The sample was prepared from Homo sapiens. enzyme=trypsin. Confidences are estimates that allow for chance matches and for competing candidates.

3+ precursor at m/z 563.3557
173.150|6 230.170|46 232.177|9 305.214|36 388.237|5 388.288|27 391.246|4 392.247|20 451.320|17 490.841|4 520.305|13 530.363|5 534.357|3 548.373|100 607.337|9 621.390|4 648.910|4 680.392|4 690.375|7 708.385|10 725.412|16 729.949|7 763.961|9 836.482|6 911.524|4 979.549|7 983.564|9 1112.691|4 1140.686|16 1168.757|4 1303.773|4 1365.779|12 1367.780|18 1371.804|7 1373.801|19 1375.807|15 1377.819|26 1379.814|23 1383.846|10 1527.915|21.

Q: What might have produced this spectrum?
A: [+304.2071]-SQSTK[+304.2071]PK[+304.2071] (high, 99%)

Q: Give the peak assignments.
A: [(451.320, "y1"), (548.373, "y2"), (490.841, "y3^2"), (1168.757, "y5"), (648.910, "y6^2"), (392.247, "b1"), (520.305, "b2"), (607.337, "b3"), (708.385, "b4"), (1140.686, "b5"), (530.363, "y2-H2O"), (690.375, "b4-H2O"), (680.392, "a4"), (1112.691, "a5"), (621.390, "internal STK[+304.2071]"), (305.214, "tag ion")]

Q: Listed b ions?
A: b1, b2, b3, b4 and b5.

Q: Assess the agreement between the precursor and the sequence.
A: The theoretical m/z is 563.3556, which gives an error of +0.2 ppm.

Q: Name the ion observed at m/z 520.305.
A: Peak m/z 520.305 -> b2: the first 2 residues (SQ), charge 1+.

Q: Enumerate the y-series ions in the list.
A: y1, y2, y3, y5 and y6.